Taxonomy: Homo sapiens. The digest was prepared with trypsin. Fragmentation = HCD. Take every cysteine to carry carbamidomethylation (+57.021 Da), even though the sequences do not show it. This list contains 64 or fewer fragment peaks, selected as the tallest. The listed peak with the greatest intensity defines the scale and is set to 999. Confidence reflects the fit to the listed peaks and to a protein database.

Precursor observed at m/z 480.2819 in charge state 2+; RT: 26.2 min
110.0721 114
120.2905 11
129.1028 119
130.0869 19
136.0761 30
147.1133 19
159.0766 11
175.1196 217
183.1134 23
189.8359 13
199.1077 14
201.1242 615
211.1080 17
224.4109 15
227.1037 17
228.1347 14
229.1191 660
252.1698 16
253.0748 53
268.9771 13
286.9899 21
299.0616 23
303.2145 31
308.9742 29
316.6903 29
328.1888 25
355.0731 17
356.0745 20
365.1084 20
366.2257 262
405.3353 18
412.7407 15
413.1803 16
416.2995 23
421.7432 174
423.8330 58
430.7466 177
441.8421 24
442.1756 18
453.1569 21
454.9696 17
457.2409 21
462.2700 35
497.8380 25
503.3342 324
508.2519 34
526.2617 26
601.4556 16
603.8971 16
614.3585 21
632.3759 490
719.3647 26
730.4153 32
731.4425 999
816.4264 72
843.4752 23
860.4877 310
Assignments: 175.1196 is y1+ +R | 303.2145 is y2+ +K | 416.2995 is y3+ +L | 503.3342 is y4+ +S | 252.1698 is y4++ | 632.3759 is y5+ +E | 316.6903 is y5++ | 731.4425 is y6+ +V | 366.2257 is y6++ | 860.4877 is y7+ +E | 430.7466 is y7++ | 229.1191 is b2+ +VE | 328.1888 is b3+ +V | 614.3585 is y5-H2O+ | 421.7432 is y7-H2O++ | 211.1080 is b2-H2O+ | 201.1242 is a2+
Likeliest peptide: VEVESLKR 0.50; or VEVESIKR 0.50
Leucine and isoleucine cannot be told apart here.
Neutral mass: 958.549 Da